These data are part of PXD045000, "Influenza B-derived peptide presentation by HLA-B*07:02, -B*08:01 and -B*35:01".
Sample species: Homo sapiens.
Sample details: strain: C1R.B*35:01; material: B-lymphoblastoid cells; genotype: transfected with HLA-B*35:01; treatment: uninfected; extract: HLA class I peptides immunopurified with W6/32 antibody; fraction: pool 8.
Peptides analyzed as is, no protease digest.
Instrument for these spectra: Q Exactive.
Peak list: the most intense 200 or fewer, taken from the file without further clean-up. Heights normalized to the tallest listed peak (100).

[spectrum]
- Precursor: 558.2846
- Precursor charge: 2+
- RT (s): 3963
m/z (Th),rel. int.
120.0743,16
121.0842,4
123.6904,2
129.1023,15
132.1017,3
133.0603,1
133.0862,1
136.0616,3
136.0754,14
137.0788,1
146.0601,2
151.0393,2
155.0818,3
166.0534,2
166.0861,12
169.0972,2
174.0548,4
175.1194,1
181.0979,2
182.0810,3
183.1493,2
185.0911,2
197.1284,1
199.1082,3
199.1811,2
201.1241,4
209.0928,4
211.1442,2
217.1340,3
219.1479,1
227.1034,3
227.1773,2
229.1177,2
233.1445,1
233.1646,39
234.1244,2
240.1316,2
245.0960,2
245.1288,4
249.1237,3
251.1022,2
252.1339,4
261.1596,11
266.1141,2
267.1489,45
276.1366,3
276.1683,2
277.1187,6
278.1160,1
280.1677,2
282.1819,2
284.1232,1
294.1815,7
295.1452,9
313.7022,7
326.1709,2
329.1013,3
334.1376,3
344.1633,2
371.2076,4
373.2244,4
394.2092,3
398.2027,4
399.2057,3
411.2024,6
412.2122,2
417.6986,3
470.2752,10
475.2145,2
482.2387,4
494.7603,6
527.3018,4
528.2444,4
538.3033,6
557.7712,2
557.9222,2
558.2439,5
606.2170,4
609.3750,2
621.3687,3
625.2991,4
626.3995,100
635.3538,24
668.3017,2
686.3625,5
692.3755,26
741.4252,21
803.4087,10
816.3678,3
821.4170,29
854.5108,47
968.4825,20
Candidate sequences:
1. FFEGPPFKF (confident, 99%)
Elemental formula: C59H74N10O12
Calculated monoisotopic mass: 1114.5488 Da
Matched intensity: 32%
Bonds covered: 7 of 8
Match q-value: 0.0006
Protein: WD repeat-containing protein 1 (WDR1, O75083)
Observed mass: 1114.555 Da
Marked peaks: 267.1489 -> a2; 821.4170 -> y7; 692.3755 -> y6; 635.3538 -> y5; 968.4825 -> y8; 166.0861 -> y1; 803.4087 -> y7-H2O; 470.2752 -> PPFK internal; 295.1452 -> b2; 294.1815 -> y2; 538.3033 -> y4; 373.2244 -> PFK internal; 252.1339 -> GPP internal; 334.1376 -> FEG internal; 266.1141 -> EGP-H2O internal; 276.1683 -> y2-H2O; 284.1232 -> EGP internal